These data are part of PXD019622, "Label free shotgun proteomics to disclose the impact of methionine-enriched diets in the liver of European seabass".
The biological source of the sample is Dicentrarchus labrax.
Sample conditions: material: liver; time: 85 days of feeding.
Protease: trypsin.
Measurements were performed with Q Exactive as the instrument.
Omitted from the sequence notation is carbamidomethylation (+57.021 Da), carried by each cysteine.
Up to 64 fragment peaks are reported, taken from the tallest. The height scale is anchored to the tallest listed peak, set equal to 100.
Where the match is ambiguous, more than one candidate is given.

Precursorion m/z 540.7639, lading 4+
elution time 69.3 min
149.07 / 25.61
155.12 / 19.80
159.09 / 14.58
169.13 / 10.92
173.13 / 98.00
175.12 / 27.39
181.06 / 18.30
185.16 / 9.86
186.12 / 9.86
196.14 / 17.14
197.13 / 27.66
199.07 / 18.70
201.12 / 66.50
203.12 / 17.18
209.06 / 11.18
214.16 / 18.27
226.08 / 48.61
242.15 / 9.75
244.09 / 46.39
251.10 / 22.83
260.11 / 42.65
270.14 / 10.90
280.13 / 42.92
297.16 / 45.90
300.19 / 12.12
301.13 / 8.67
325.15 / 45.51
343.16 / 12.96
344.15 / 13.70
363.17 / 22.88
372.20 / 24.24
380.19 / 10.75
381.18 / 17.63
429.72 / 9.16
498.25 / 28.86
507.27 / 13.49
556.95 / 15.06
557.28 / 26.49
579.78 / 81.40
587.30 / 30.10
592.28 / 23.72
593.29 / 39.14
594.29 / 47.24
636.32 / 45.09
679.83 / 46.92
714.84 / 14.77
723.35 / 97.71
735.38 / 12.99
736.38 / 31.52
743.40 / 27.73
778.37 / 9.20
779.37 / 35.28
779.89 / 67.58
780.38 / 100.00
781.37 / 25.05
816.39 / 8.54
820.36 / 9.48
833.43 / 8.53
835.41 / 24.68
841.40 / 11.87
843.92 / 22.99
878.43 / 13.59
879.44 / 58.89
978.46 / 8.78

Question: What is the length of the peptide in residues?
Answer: Residue count: 18.

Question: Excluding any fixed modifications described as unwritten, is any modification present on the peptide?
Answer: The answer is no.

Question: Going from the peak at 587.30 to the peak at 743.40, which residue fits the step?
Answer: Difference 156.10, in line with arginine (R) (residue mass 156.10).

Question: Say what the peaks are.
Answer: 175.12 -> y1, 587.30 -> y5, 743.40 -> y6, 372.20 -> y6++, 429.72 -> y7++, 498.25 -> y8++, 579.78 -> y9++, 636.32 -> y10++, 679.83 -> y11++, 723.35 -> y12++, 779.89 -> y13++, 843.92 -> y14++, 244.09 -> b2, 343.16 -> b3, 841.40 -> y7-NH3, 978.46 -> y8-NH3, 714.84 -> y12-NH3++, 835.41 -> y14-NH3++, 226.08 -> b2-H2O, 325.15 -> b3-H2O, 778.37 -> b13-H2O++

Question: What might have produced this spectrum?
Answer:
1. ENVMQLSSIYHDRPMSPR: 99%